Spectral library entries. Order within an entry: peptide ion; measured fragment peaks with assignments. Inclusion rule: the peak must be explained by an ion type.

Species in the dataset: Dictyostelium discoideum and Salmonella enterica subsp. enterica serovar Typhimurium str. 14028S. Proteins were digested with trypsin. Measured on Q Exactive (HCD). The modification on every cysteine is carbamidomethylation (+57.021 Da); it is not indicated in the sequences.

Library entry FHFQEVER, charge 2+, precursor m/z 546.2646
{110.071, 272} = imm. H / {120.081, 89} = imm. F / {175.119, 264} = y1 / {257.139, 277} = a2 / {285.134, 896} = b2 / {403.229, 40} = y3 / {432.201, 109} = b3 / {472.733, 381} = y7^2 / {532.273, 43} = y4 / {642.322, 46} = y5-18 /
{660.325, 302} = y5 / {807.398, 999} = y6
Chance of being right: 0.99

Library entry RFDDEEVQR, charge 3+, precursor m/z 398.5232
{102.055, 737} = imm. E / {120.081, 999} = imm. F / {175.119, 818} = y1 / {286.150, 289} = y2-17 / {303.178, 504} = y2 / {402.243, 372} = y3 / {419.204, 418} = b3 / {531.290, 439} = y4 / {534.230, 738} = b4 / {663.271, 248} = b5
Chance of being right: 0.99

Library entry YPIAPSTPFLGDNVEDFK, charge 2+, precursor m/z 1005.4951
{120.081, 244} = imm. F / {129.102, 311} = y1-18 / {130.086, 98} = y1-17 / {136.075, 498} = imm. Y / {147.112, 291} = y1 / {183.148, 573} = internal PI-28 / {211.143, 452} = internal PI / {233.128, 578} = a2 / {261.122, 759} = b2 / {282.180, 999} = internal PIA /
{294.181, 527} = y2 / {343.159, 85} = internal NVE / {356.195, 154} = b3-18 / {374.206, 374} = b3 / {409.206, 90} = y3 / {417.248, 468} = a4 / {445.244, 997} = b4 / {751.357, 258} = y6 / {783.373, 98} = y14^2 / {923.401, 323} = y8 /
{1280.607, 642} = y11 / {1381.640, 107} = y12 / {1565.744, 774} = y14 / {1636.756, 237} = y15 / {1637.753, 264} = y15+i
Chance of being right: 0.99

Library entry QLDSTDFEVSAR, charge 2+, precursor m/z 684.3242
{101.071, 71} = a1 / {120.081, 200} = imm. F / {175.071, 101} = internal DS-28 / {175.119, 180} = y1 / {203.065, 90} = internal DS / {214.154, 570} = a2 / {224.138, 199} = b2-18 / {225.123, 283} = b2-17 / {242.148, 142} = b2 / {246.155, 88} = y2 /
{333.186, 364} = y3 / {339.166, 199} = b3-18 / {340.148, 254} = b3-17 / {432.256, 322} = y4 / {561.296, 305} = y5 / {642.272, 98} = b6-18 / {675.317, 999} = p-18^2 / {708.367, 565} = y6 / {823.392, 541} = y7 / {924.438, 389} = y8 /
{1011.469, 420} = y9 / {1126.497, 868} = y10
Chance of being right: 0.99